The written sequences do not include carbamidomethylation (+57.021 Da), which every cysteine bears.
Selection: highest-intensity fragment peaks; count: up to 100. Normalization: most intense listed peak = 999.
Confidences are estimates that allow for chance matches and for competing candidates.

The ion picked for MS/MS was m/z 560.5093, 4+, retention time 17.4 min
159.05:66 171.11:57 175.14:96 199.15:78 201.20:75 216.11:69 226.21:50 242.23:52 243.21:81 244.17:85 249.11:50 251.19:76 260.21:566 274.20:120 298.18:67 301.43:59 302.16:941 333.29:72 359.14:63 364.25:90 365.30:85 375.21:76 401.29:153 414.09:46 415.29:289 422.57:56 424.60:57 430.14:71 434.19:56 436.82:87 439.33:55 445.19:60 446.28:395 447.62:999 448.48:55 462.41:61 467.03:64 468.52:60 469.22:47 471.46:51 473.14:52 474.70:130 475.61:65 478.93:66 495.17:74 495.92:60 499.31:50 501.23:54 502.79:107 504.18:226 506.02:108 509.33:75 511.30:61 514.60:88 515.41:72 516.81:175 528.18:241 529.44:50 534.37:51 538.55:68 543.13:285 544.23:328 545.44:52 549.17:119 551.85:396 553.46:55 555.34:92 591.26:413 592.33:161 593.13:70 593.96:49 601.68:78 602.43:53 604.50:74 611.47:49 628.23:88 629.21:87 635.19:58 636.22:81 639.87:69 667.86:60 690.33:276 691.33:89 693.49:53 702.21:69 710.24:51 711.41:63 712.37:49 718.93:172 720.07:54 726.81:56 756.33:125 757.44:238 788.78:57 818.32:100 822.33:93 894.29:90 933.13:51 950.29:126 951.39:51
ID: HLPHSNDACSTNSQVSESLR
Conf.: 0.99
Calculated monoisotopic mass: 2238.0084 Da
Share of listed intensity explained: 20%
Bonds covered: 11 of 19
Source protein: Tubulin polyglutamylase TTLL7 (TTLL7, Q6ZT98)
Location: 650-669
Species: Homo sapiens
Neutral mass: 2238.008 Da
Order taken from the database: H1-L2, P3-H4, S5-D7, S10-S13, S18-L19
Peak identities:
y1+ 175.14
b4++ 243.21
b2+ 251.19
y3+ 375.21
b7++ 401.29
b8++ 436.82
b13+++ 474.70
y4+ 504.18
b9++ 516.81
a5+ or b15-H2O+++ 544.23
y5+ 591.26
y5+ isotope 592.33
y6+ 690.33
y6+ isotope 691.33
y7+ 818.32

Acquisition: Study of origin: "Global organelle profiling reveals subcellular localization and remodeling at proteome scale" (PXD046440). Species in the dataset: Homo sapiens and Human coronavirus OC43. The proteins were cleaved with trypsin. Measured on Orbitrap Fusion Lumos (HCD). Fragment tolerance: 0.5 m/z.